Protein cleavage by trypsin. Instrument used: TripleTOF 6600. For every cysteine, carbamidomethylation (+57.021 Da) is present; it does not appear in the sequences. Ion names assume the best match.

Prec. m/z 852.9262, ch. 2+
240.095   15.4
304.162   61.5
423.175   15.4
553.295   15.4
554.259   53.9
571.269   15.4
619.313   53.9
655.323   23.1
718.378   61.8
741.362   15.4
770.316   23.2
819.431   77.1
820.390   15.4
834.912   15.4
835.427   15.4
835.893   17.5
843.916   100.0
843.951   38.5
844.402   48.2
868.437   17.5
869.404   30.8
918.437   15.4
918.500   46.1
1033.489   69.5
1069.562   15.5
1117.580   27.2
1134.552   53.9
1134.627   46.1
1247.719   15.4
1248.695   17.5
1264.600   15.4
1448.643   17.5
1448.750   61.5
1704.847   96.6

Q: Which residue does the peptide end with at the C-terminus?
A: Arginine, symbol R.

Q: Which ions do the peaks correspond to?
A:
304.16: y2 +ER
619.31: y5 +SID
718.38: y6 +V
819.43: y7 +T
918.50: y8 +V
1033.49: y9 +D
1134.55: y10 +T
1448.75: y13 +SNL
571.27: b5
1117.58: y10-NH3
240.10: b2-NH3
553.30: b5-H2O
554.26: b5-NH3
655.32: b6-NH3
770.32: b7-NH3
868.44: b8-H2O
869.40: b8-NH3
1069.56: b10-NH3
843.92: p-H2O++
844.40: p-NH3++
1704.85: p

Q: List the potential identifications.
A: QQSNLTDVTVSIDER - 99%

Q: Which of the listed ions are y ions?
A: y2, y5, y6, y7, y8, y9, y10 and y13.

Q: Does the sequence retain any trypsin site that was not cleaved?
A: No.

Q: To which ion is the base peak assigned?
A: The peak at m/z 843.916 comes from p-H2O++, that is, the whole peptide after loss of water.